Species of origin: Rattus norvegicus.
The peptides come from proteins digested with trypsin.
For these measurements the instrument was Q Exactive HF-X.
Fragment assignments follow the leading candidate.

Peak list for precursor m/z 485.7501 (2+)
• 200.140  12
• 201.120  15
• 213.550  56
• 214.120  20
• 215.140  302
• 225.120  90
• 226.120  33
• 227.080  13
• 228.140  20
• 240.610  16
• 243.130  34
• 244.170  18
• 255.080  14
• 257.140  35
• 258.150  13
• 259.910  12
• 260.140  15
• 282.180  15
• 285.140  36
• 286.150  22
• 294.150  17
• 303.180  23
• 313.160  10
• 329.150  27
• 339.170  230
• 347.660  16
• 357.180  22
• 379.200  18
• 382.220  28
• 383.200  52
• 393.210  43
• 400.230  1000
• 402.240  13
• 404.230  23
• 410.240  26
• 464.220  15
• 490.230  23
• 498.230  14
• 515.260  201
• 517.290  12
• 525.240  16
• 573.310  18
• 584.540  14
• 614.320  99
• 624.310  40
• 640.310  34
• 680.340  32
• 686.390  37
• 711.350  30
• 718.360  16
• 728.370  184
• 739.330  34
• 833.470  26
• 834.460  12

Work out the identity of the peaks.
y2 303.180, y3 400.230, y4 515.260, y5 614.320, y6 728.370, b2 243.130, b3 357.180, y2-NH3 286.150, y3-H2O 382.220, y3-NH3 383.200, y4-NH3 498.230, y6-NH3 711.350, b2-H2O 225.120, b3-H2O 339.170, a2 215.140, int(NV) 214.120, int(PQ) 226.120

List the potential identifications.
ELNVDPQR 0.99

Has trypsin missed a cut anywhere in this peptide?
No, none.